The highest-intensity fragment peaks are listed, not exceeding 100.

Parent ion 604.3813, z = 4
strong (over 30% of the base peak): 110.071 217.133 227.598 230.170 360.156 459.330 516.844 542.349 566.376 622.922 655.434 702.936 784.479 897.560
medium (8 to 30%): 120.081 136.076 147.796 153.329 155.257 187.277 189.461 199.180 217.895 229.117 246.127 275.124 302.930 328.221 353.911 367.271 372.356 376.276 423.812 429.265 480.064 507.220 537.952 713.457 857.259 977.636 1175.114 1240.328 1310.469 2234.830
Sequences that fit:
1. [+229.1629]-AQIIELLC[+57.0215]IVDALK[+229.1629]K[+229.1629]	confident
Bonds covered: 13 of 14; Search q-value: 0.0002; From protein: CD2-associated protein (Cd2ap, Q9JLQ0); Taxon: Mus musculus; Order not fixed by the main ion series: A1-Q2
What each peak is:
intact tag: 230.170
y2++: 367.271
y1+: 376.276
y3++: 423.812
b2+: 429.265
y4++: 459.330
y5++: 516.844
b3+: 542.349
y6++: 566.376
y7++: 622.922
b4+: 655.434
y8++: 702.936
b5+: 784.479
b6+: 897.560

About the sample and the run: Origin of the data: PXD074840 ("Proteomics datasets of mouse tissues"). Organism of origin: Mus musculus. Sample conditions: strain: C57BL/6N; sex: male and female mixed in TMT set. Proteins were digested with trypsin. Fragmentation: HCD; instrument: Orbitrap Exploris 240.